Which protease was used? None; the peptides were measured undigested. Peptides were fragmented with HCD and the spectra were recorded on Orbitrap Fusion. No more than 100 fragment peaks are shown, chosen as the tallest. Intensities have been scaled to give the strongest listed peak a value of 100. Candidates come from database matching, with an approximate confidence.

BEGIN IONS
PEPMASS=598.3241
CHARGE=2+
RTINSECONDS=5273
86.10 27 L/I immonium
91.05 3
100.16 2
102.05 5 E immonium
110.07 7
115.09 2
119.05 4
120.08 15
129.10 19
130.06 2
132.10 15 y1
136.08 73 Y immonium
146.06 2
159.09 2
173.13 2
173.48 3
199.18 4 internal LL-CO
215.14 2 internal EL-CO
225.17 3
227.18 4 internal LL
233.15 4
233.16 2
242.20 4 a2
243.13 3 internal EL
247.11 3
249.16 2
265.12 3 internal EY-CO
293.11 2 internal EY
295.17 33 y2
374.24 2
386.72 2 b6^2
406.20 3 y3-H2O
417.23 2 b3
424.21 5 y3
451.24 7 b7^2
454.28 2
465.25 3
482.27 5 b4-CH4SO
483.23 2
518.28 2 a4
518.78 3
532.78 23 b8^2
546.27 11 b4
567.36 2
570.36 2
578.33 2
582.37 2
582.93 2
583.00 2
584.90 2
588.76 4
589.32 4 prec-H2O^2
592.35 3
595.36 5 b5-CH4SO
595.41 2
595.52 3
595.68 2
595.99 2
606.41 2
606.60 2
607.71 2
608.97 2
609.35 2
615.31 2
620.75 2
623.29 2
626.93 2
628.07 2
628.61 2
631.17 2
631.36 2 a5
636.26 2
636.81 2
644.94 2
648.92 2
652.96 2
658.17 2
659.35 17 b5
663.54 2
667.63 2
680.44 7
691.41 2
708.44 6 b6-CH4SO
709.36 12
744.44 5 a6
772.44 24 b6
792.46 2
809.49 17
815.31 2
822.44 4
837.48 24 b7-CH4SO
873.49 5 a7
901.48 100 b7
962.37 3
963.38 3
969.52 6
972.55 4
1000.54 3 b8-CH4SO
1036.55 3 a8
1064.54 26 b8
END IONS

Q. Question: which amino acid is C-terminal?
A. That is leucine or isoleucine (L/I).

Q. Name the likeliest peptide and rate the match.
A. RIM[+15.9949]ELLEYI
Estimated probability: 0.99

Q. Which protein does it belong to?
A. Mitogen-activated protein kinase kinase kinase 4 (MAP3K4, Q9Y6R4), residues 356 to 364.

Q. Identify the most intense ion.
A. m/z: 901.48 | Ion: b7 | Description: the first 7 residues (RIMELLE), charge 1+

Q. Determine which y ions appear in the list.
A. y1, y2 and y3.